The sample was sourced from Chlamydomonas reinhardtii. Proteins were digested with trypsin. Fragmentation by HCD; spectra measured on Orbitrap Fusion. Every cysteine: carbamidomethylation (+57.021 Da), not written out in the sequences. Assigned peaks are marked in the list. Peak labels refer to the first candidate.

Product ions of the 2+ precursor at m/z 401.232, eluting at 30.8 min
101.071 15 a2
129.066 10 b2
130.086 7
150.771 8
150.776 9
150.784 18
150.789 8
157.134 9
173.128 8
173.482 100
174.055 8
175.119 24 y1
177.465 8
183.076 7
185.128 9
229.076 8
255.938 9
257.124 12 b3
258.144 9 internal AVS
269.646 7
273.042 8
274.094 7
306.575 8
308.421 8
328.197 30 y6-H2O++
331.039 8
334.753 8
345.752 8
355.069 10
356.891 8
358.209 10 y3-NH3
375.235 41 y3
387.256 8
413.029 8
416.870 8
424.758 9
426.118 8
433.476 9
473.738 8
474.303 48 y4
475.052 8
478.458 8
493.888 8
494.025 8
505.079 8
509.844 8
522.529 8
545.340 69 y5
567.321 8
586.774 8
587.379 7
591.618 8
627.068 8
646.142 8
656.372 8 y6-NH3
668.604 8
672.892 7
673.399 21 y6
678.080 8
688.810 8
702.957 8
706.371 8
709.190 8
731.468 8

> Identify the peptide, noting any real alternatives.
- GAQAVSLR	98%

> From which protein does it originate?
Carboxypeptidase (CHLRE_17g746597v5, A0A2K3CS44), residues 132 to 139.

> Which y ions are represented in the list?
y1, y3, y4, y5 and y6.